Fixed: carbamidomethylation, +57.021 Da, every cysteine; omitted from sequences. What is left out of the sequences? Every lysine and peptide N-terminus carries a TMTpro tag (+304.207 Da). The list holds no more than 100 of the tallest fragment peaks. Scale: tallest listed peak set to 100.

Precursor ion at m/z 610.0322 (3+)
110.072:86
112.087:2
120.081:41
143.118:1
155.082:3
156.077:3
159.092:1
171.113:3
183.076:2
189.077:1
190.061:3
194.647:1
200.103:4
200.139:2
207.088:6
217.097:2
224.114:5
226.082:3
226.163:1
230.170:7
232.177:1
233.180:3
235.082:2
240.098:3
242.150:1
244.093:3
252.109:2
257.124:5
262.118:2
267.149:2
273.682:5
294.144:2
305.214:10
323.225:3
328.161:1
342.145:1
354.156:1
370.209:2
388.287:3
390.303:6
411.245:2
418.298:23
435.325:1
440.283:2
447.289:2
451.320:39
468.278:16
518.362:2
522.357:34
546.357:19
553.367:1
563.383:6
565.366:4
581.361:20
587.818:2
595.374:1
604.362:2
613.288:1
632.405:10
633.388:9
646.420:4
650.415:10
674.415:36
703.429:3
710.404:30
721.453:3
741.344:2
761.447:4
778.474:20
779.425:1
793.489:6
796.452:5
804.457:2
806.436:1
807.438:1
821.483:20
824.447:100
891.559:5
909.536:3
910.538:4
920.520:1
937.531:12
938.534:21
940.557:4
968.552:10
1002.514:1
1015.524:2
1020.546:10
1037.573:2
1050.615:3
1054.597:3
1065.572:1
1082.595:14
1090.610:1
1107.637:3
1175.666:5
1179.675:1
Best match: YLENILGAQAK (prob. 99%)
Modified residues: only the fixed ones | Elemental formula: C71[13C]14H140N16[15N]4O23 | Monoisotopic mass: 1827.0751 Da | Bond coverage: 10 of 10 | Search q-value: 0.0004 | Protein match: Acyl-CoA dehydrogenase family member 10 (ACAD10, A0A9F3W271) | Residues: 297-307 | Organism: Python bivittatus | Neutral mass: 1827.075 Da
Annotation:
- b_4+, 824.447
- y_1+, 451.320
- y_2+, 522.357
- b_3+, 710.404
- y_5+, 778.474
- b_2+, 581.361
- b_1+, 468.278
- b_5+, 937.531
- tag ion, 305.214
- y_3-H2O+, 632.405
- y_3+, 650.415
- y_3-NH3+, 633.388
- y_6+, 891.559
- a_4+, 796.452
- internal GAQ, 257.124
- internal AQ, 200.103
- y_5-NH3+, 761.447
- y_4+, 721.453
- b_6+, 1050.615
- a_5+, 909.536
- internal LG, 171.113
- internal EN-H2O, 226.082
- internal EN, 244.093
- b_7+, 1107.637
- parent-NH3+++, 604.362
- a_1+, 440.283
- internal LGAQ, 370.209
- internal LGA, 242.150
- y_1++, 226.163
- b_7-NH3+, 1090.610
- b_4-H2O+ 13C, 807.438
- b_4-H2O+, 806.436
- internal GAQA, 328.161
- a_2+, 553.367
- internal LG-CO, 143.118

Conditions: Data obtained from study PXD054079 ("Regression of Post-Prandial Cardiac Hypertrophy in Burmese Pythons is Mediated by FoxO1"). The sample was sourced from Python bivittatus. Recorded for this sample: material: heart ventricle tissue; mixed: pooled feeding timepoints (TMT multiplex). Peptides were produced with trypsin as the protease. Instrument = Q Exactive HF-X. Peaks come from MaxQuant's processed lists, in which most multiply charged fragments are given as 1+.